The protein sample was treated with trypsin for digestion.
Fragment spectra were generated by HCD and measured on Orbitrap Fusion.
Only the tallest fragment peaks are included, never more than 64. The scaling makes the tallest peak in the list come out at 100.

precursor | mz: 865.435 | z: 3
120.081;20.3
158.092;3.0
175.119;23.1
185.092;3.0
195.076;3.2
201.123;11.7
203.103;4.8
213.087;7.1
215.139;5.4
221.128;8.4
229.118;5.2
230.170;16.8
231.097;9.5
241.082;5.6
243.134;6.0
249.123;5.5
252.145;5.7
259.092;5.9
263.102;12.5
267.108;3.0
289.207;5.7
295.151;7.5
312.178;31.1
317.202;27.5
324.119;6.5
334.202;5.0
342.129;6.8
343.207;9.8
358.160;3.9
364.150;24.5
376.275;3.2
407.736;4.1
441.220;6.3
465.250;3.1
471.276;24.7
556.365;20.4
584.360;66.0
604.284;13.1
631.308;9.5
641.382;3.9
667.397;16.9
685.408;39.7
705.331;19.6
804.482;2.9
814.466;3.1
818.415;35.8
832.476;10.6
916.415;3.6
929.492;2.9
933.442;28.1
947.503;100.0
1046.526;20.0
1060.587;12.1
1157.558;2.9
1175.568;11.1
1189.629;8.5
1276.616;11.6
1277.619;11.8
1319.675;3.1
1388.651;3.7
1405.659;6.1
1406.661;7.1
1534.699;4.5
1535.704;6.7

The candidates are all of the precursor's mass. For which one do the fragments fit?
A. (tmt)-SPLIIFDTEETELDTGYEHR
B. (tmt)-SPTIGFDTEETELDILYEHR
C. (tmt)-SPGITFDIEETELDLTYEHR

The answer is (tmt)-SPGITFDIEETELDLTYEHR, option C. A count of matched b and y ions gives 5 for A, 8 for B and 20 for C.

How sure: confident
Peak labels:
947.503 → b_7+
584.360 → b_4+
685.408 → b_5+
818.415 → y_6+
312.178 → y_2+
933.442 → y_7+
317.202 → b_1+
471.276 → b_3+
364.150 → internal TFD
175.119 → y_1+
556.365 → a_4+
120.081 → immonium F
1046.526 → y_8+
705.331 → y_5+
667.397 → b_5-H2O+
230.170 → tag ion
604.284 → y_4+
263.102 → internal FD
1060.587 → b_8+
1277.619 → y_10+ 13C
201.123 → internal DI-CO
1276.616 → y_10+
1175.568 → y_9+
832.476 → b_6+
631.308 → internal PGITFD
231.097 → internal ET
1189.629 → b_9+
221.128 → internal TF-CO
295.151 → y_2-NH3+
213.087 → internal ET-H2O
1406.661 → y_11+ 13C
1535.704 → y_12+ 13C
441.220 → y_3+
1405.659 → y_11+
243.134 → internal IE
259.092 → internal EE
289.207 → a_1+
241.082 → internal EE-H2O
249.123 → internal TF
215.139 → internal IT
229.118 → internal DI
203.103 → internal ET-CO
1534.699 → y_12+
358.160 → internal DIE
916.415 → y_7-NH3+
814.466 → b_6-H2O+
267.108 → internal EH
158.092 → y_1-NH3+
1157.558 → y_9-H2O+
804.482 → a_6+
929.492 → b_7-H2O+